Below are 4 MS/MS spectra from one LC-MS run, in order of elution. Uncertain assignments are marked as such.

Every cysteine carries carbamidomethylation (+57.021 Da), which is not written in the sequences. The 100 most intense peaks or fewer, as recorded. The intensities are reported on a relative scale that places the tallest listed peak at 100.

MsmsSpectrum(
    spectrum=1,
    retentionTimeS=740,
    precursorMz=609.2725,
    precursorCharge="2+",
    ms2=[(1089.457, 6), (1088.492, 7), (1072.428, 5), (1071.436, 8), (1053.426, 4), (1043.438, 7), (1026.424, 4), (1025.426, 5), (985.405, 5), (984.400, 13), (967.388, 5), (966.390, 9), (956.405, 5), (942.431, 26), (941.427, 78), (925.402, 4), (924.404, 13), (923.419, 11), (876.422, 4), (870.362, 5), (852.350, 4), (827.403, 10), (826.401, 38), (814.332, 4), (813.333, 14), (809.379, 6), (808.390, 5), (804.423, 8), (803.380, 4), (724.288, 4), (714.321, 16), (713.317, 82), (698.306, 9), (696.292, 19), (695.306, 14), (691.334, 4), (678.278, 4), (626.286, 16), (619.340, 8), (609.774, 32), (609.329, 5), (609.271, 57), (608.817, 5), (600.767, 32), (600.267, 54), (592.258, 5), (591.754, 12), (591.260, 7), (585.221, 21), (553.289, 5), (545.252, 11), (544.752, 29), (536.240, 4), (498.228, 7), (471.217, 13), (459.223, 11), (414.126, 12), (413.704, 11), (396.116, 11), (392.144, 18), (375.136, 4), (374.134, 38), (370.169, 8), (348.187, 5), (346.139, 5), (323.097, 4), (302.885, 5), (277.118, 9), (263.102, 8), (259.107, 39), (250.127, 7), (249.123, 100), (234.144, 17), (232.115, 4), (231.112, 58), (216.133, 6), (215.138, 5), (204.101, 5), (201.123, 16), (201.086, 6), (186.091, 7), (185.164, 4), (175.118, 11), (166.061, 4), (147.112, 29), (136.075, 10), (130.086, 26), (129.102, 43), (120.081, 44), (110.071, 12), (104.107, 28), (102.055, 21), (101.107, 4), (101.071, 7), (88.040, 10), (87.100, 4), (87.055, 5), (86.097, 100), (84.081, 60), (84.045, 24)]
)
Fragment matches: -
Peptide call: unidentified
Precursor neutral mass: 1216.530 Da

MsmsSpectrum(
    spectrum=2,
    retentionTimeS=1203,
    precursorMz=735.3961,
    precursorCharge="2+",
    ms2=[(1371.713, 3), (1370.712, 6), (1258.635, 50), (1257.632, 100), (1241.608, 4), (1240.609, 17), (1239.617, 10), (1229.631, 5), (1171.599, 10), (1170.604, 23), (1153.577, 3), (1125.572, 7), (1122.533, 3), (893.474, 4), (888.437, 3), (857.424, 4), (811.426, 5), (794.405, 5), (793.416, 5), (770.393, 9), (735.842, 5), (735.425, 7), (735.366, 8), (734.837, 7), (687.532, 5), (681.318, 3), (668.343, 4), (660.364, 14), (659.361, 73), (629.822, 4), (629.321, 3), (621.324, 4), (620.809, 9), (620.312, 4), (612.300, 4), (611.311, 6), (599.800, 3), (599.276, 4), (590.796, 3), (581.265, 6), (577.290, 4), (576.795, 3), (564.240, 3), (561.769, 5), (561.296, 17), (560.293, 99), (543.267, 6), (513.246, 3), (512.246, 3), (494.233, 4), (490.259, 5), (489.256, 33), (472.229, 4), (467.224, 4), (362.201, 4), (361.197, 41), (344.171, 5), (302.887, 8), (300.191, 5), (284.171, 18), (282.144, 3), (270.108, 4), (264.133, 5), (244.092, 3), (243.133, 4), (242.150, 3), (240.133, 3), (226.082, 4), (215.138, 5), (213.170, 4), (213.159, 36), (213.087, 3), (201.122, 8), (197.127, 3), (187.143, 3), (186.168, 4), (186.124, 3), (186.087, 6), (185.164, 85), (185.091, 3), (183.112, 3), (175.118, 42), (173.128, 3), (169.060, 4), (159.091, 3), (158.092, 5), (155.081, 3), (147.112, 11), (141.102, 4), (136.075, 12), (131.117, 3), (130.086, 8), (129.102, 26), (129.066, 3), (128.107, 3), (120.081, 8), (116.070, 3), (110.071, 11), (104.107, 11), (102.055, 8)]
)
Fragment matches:
m/z 175.118: y1 +R
m/z 361.197: y2 +W
m/z 489.256: y3 +Q
m/z 560.293: y4 +A
m/z 659.361: y5 +V
m/z 770.393: y6 +E(-18.01)
m/z 857.424: y7 +S
m/z 1170.604: y10 +KAN
m/z 1257.632: y11 +S
m/z 629.321: y11^2
m/z 1370.712: y12 +L
m/z 213.159: b2 +VL
m/z 300.191: b3 +S
m/z 811.426: b8
m/z 158.092: y1-17
m/z 344.171: y2-17
m/z 472.229: y3-17
m/z 543.267: y4-17
m/z 1153.577: y10-17
m/z 576.795: y10-18^2
m/z 577.290: y10-17^2
m/z 1239.617: y11-18
m/z 1240.609: y11-17
m/z 620.312: y11-18^2
m/z 620.809: y11-17^2
m/z 793.416: b8-18
m/z 794.405: b8-17
m/z 893.474: b9-17
m/z 185.164: a2
m/z 173.128: int(LS-28)
m/z 183.112: int(LS-18)
m/z 186.087: int(AN)
m/z 201.122: int(LS)
m/z 264.133: int(E(-18.01)VA-18)
m/z 282.144: int(E(-18.01)VA)
m/z 159.091: imm W
m/z 186.168: a2 iso1
m/z 362.201: y2 iso1
m/z 490.259: y3 iso1
m/z 561.296: y4 iso1
m/z 629.822: y11^2 iso1
m/z 660.364: y5 iso1
m/z 1171.599: y10 iso1
m/z 1241.608: y11-17 iso1
m/z 1258.635: y11 iso1
m/z 1371.713: y12 iso1
Peptide call: VLSKANSE(-18.01)VAQWR [0.80]; VLSKANS(-18.01)EVAQWR [0.10]
The doubt is over which residue is modified.
Precursor neutral mass: 1468.778 Da

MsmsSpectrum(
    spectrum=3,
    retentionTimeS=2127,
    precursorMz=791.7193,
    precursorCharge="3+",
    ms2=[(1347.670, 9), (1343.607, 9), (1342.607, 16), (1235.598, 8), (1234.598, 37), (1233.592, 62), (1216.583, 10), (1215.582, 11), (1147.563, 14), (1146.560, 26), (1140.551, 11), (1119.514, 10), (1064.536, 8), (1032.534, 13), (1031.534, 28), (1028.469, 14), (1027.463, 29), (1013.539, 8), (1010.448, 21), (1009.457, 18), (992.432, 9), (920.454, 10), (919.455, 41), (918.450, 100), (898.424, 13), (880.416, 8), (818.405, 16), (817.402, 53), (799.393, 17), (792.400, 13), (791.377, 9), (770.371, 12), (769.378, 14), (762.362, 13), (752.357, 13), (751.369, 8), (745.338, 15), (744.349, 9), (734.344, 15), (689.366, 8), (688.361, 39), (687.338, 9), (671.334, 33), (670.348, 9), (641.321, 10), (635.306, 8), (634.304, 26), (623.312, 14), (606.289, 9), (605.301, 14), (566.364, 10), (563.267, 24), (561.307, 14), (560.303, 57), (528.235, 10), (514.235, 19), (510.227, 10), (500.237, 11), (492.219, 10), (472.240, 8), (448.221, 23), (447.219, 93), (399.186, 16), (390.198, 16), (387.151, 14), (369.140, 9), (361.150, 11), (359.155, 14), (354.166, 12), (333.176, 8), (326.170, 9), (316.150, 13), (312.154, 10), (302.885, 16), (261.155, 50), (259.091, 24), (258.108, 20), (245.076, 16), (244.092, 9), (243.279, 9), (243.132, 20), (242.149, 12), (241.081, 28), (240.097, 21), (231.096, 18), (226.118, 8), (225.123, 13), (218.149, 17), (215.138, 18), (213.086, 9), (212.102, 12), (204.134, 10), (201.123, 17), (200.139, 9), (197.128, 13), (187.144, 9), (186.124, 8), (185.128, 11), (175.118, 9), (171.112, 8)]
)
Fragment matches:
m/z 204.134: y2 +GK
m/z 261.155: y3 +G
m/z 390.198: y4 +E
m/z 447.219: y5 +G
m/z 560.303: y6 +L
m/z 688.361: y7 +Q
m/z 817.402: y8 +E
m/z 918.450: y9 +T
m/z 1031.534: y10 +L
m/z 1146.560: y11 +D
m/z 1233.592: y12 +S
m/z 528.235: b4
m/z 641.321: b5 +L
m/z 769.378: b6 +Q
m/z 898.424: b7 +E
m/z 1027.463: b8 +E
m/z 514.235: b8^2
m/z 1140.551: b9 +I
m/z 1342.607: b11 +SD
m/z 186.124: y2-18
m/z 670.348: y7-18
m/z 671.334: y7-17
m/z 799.393: y8-18
m/z 1215.582: y12-18
m/z 510.227: b4-18
m/z 623.312: b5-18
m/z 751.369: b6-18
m/z 752.357: b6-17
m/z 880.416: b7-18
m/z 1009.457: b8-18
m/z 1010.448: b8-17
m/z 258.108: a2
m/z 171.112: int(LG)
m/z 187.144: int(LT-28)
m/z 197.128: int(LT-18)
m/z 201.123: int(IS)
m/z 213.086: int(TE-18)
m/z 215.138: int(LT)
m/z 225.123: int(EI-18)
m/z 231.096: int(TE)
m/z 241.081: int(EE-18)
m/z 242.149: int(LQ)
m/z 243.132: int(EI)
m/z 244.092: int(GEG)
m/z 259.091: int(EE)
m/z 316.150: int(ISD)
m/z 359.155: int(TEQ)
m/z 369.140: int(QEE-18)
m/z 387.151: int(QEE)
m/z 472.240: int(LTEQ)
m/z 500.237: int(LQEE)
m/z 448.221: y5 iso1
m/z 561.307: y6 iso1
m/z 689.366: y7 iso1
m/z 818.405: y8 iso1
m/z 919.455: y9 iso1
m/z 920.454: y9 iso2
m/z 1028.469: b8 iso1
m/z 1032.534: y10 iso1
m/z 1147.563: y11 iso1
m/z 1216.583: y12-18 iso1
m/z 1234.598: y12 iso1
m/z 1235.598: y12 iso2
m/z 1343.607: b11 iso1
Peptide call: (+42.01)-ENKNLQEEISDLTEQLGEGGK [0.80]; ENK(+42.01)NLQEEISDLTEQLGEGGK [0.10]; anything else [0.10]
The doubt is over which residue is modified.
Precursor neutral mass: 2372.136 Da

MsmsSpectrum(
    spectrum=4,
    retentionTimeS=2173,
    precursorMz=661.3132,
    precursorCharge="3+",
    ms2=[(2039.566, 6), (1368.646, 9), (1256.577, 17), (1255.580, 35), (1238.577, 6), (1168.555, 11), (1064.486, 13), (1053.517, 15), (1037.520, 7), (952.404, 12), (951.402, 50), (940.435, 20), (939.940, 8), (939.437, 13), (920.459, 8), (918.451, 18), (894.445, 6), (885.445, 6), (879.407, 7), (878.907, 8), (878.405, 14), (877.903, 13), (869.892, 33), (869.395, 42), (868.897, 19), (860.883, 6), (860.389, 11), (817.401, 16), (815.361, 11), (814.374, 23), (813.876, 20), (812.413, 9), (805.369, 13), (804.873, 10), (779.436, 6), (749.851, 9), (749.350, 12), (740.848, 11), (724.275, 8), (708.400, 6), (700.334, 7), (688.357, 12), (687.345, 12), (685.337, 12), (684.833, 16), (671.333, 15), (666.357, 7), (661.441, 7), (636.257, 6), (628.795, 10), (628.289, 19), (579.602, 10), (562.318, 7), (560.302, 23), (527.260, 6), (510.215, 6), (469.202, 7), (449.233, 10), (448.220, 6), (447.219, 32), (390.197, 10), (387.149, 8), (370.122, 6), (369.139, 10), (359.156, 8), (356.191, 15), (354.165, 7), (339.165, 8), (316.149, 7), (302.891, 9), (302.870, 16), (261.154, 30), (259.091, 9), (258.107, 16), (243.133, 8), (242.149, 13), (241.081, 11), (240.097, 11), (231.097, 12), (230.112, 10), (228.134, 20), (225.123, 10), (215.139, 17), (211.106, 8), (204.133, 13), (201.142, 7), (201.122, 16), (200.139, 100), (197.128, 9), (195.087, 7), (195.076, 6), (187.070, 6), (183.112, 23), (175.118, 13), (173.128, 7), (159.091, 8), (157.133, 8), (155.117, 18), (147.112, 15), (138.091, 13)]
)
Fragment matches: -
Peptide call: unassigned
Precursor neutral mass: 1980.918 Da

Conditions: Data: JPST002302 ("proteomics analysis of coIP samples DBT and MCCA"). The sample derives from Mus musculus. The sample: genotype: wild type; treatment: anti-MCCA antibody pull-down. The digest was prepared with trypsin. For these measurements the instrument was Q Exactive and fragmentation was done by HCD.